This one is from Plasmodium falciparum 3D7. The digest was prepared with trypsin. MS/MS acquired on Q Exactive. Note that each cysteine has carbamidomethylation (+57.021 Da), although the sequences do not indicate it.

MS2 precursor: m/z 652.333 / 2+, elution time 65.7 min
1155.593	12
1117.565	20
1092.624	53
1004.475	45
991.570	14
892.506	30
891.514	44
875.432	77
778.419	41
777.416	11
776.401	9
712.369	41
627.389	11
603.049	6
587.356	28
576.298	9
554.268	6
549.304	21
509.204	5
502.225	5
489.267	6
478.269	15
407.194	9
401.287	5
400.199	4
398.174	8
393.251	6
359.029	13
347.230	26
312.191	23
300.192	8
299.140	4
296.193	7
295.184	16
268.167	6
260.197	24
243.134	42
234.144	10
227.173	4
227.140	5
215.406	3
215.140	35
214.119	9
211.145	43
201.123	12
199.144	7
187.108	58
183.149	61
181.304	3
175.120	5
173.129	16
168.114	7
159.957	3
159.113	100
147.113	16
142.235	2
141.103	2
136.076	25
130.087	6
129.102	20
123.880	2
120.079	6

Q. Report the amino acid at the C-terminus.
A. That is lysine (K).

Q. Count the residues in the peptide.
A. 11 residues long.

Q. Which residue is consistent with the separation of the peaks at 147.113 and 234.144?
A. Here the gap is 87.031, a match for serine (S) with its residue mass of 87.032.

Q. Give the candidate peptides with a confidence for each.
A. {"SVIEYYAMLSK": "confident"}

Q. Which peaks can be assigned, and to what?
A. y1-H2O = 129.10 | y1-NH3 = 130.09 | Y immonium = 136.08 | y1 = 147.11 | a2 = 159.11 | LS-CO internal = 173.13 | b2 = 187.11 | LS internal = 201.12 | IE-CO internal = 215.14 | y2 = 234.14 | IE internal = 243.13 | b3 = 300.19 | y3 = 347.23 | y4 = 478.27 | y5 = 549.30 | y6 = 712.37 | y7 = 875.43 | y8 = 1004.48 | y9 = 1117.57

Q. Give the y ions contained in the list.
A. y1, y2, y3, y4, y5, y6, y7, y8 and y9.

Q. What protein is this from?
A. 60S ribosomal protein L30e, putative (PF3D7_1019400, Q8IJK8), residues 57 to 67.

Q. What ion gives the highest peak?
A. The ion a2 gives the peak at m/z 159.113; it corresponds to the first 2 residues (SV), charge 1+, minus CO.

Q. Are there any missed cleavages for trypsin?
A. None.